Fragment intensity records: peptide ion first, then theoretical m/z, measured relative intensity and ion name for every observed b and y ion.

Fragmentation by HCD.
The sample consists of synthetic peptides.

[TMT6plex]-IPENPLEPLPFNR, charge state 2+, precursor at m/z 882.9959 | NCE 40
175.1190	26	y1+
289.1619	6	y2+
343.2543	96	b1+
436.2303	4	y3+
440.3070	3	b2+
533.2831	40	y4+
569.3496	14	b3+
646.3671	4	y5+
683.3926	35	b4+
743.4199	100	y6+
780.4453	4	b5+
872.4625	11	y7+
893.5294	4	b6+
985.5466	5	y8+
1022.5720	10	b7+
1082.5994	31	y9+
1119.6248	1	b8+
1196.6422	16	y10+
1232.7089	1	b9+
1325.6848	4	y11+
1422.7375	59	y12+

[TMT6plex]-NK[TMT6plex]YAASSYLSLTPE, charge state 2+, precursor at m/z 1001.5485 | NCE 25
245.1132	29	y2+
346.1609	9	y3+
590.8400	1	b7++
672.3716	5	b8++
728.9136	14	b9++
772.4297	23	b10++
828.9717	23	b11++
879.4955	100	b12++

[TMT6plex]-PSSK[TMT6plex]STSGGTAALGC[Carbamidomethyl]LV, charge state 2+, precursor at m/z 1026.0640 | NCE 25
231.1703	2	y2+
391.2010	4	y3+
414.2550	2	b2+
448.2224	1	y4+
561.3065	6	y5+
624.3535	1	b9++
632.3436	4	y6+
674.8773	6	b10++
703.3807	3	y7+
710.3958	15	b11++
745.9144	47	b12++
802.4564	83	b13++
830.9672	26	b14++
858.5449	3	b4+
910.9825	84	b15++
918.4713	2	y10+
967.5245	100	b16++
1005.5034	2	y11+
1046.6246	3	b6+
1133.6566	4	b7+
1247.6996	2	b9+
1348.7473	3	b10+
1419.7844	5	b11+
1490.8215	8	b12+
1603.9055	2	b13+
1660.9270	2	b14+

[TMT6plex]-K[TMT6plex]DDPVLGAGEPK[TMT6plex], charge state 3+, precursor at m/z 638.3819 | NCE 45
237.1679	3	y2++
294.2177	2	b1++
351.7312	29	b2++
376.2757	14	y1+
409.2446	100	b3++
457.7710	16	b4++
473.3285	59	y2+
507.3052	9	b5++
563.8472	2	b6++
592.3580	3	b7++
602.3711	2	y3+
702.4550	5	b2+
730.4297	3	y5+
787.4511	8	y6+
817.4820	14	b3+
900.5352	4	y7+
914.5347	1	b4+
1013.6031	2	b5+
1096.6564	2	y9+

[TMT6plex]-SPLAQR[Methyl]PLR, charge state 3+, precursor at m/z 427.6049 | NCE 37
175.1190	85	y1+
193.1315	8	y3++
278.1899	4	y4++
288.2030	11	y2+
317.2022	100	b1+
342.2192	5	y5++
377.7378	7	y6++
385.2558	80	y3+
414.2550	8	b2+
434.2798	6	y7++
448.7794	19	b6++
482.8062	60	y8++
497.3058	4	b7++
527.3391	78	b3+
553.8478	10	b8++
598.3762	38	b4+
726.4348	6	b5+
754.4683	2	y6+
964.6050	2	y8+

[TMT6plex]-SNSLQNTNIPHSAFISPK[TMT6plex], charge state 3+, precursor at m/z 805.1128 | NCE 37
376.2757	50	y1+
473.3285	100	y2+
518.2772	17	b3+
558.3242	11	y8++
560.3605	78	y3+
606.8505	17	y9++
631.3613	33	b4+
673.4446	28	y4+
759.4199	44	b5+
797.4128	11	b13++
820.5130	22	y5+
873.4628	17	b6+
891.5501	17	y6+
974.5104	11	b7+
978.5822	33	y7+
1088.5533	44	b8+
1201.6375	17	b9+
1212.6938	22	y9+

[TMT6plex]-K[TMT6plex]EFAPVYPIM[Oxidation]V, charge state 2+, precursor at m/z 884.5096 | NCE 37
265.1216	84	y2+
378.2057	10	y3+
475.2585	40	y4+
516.3181	44	b5++
565.8524	100	b6++
587.4281	16	b1+
638.3218	9	y5+
647.3840	69	b7++
695.9104	5	b8++
716.4707	18	b2+
752.4524	4	b9++
863.5391	22	b3+
934.5762	47	b4+
1031.6290	9	b5+
1130.6974	29	b6+
1293.7607	22	b7+
1503.8976	1	b9+

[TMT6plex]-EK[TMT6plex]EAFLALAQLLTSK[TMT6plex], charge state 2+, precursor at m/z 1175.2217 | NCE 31
359.2128	16	b1+
376.2757	52	y1+
463.3078	69	y2+
564.3555	100	y3+
624.3737	7	b7++
677.4395	59	y4+
680.9156	18	b8++
716.4707	33	b2+
780.4635	59	b10++
790.5236	32	y5+
837.0056	56	b11++
845.5133	63	b3+
893.5476	30	b12++
916.5504	36	b4+
918.5822	43	y6+
944.0714	23	b13++
989.6193	55	y7+
996.1189	84	y14++
1063.6188	45	b5+
1102.7034	45	y8+
1173.7405	58	y9+
1176.7029	69	b6+
1247.7400	54	b7+
1286.8245	31	y10+
1360.8241	60	b8+
1431.8612	39	b9+
1433.8929	24	y11+
1504.9301	30	y12+
1559.9198	30	b10+
1633.9727	14	y13+
1673.0038	25	b11+
1786.0879	24	b12+
1887.1355	11	b13+

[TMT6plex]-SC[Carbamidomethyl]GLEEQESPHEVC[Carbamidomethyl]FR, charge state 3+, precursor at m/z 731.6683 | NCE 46
175.1190	30	y1+
317.2022	19	b1+
322.1874	9	y2+
424.1976	12	y6++
477.2329	26	b2+
482.2180	13	y3+
534.2543	100	b3+
581.2864	32	y4+
647.3384	68	b4+
710.3290	39	y5+
776.3810	66	b5+
830.3752	4	y13++
847.3879	15	y6+
905.4236	25	b6+
944.4407	19	y7+
1031.4728	6	y8+
1033.4822	8	b7+
1160.5153	2	y9+
1162.5248	3	b8+
1249.5568	1	b9+

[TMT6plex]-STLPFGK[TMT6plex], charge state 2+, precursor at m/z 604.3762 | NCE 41
317.2022	27	b1+
339.2128	2	y4++
376.2757	14	y1+
418.2499	70	b2+
433.2972	31	y2+
531.3340	43	b3+
580.3656	17	y3+
628.3867	2	b4+
677.4184	100	y4+
775.4551	5	b5+
790.5024	10	y5+
832.4766	3	b6+
891.5501	5	y6+

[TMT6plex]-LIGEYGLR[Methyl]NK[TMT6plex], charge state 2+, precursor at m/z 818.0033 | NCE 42
343.2543	100	b1+
376.2757	31	y1+
456.3383	24	b2+
490.3187	29	y2+
497.3058	6	y6++
513.3598	20	b3+
642.4024	32	b4+
646.8798	4	y9++
805.4657	6	b5+
862.4872	18	b6+
975.5712	10	b7+
993.6043	13	y6+
1179.6683	20	y8+
1292.7524	16	y9+

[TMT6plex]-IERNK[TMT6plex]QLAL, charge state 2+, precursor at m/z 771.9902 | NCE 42
132.1019	3	y1+
203.1390	5	y2+
343.2543	38	b1+
472.2969	37	b2+
536.3455	50	y7++
550.3530	37	b5++
614.3823	100	b6++
628.3979	32	b3+
670.9244	49	b7++
706.4429	37	b8++
742.4409	29	b4+
801.5396	11	y5+
915.5825	20	y6+
1071.6836	17	y7+
1099.6989	4	b5+
1200.7262	13	y8+
1227.7573	6	b6+

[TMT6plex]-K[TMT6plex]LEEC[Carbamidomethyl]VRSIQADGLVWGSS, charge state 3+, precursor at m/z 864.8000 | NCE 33
106.0499	6	y1+
193.0819	19	y2+
250.1034	4	y3+
415.2810	4	b3++
436.1827	26	y4+
535.2511	2	y5+
587.4281	6	b1+
609.3519	2	b6++
730.9184	13	b8++
787.4604	8	b9++
829.5547	2	b3+
851.4897	9	b10++
887.0083	4	b11++
944.5218	57	b12++
958.5974	2	b4+
973.0325	57	b13++
1029.5746	100	b14++
1079.1088	70	b15++
1172.1484	4	b16++
1200.6592	4	b17++
1217.6964	2	b6+

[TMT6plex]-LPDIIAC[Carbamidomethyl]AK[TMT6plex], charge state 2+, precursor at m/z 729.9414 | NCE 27
343.2543	100	b1+
376.2757	7	y1+
440.3070	1	b2+
447.3128	4	y2+
555.3340	33	b3+
558.8179	13	y8++
607.3435	7	y3+
668.4180	7	b4+
678.3806	15	y4+
781.5021	8	b5+
791.4647	8	y5+
852.5392	3	b6+
904.5488	22	y6+
1083.6069	2	b8+
1116.6284	50	y8+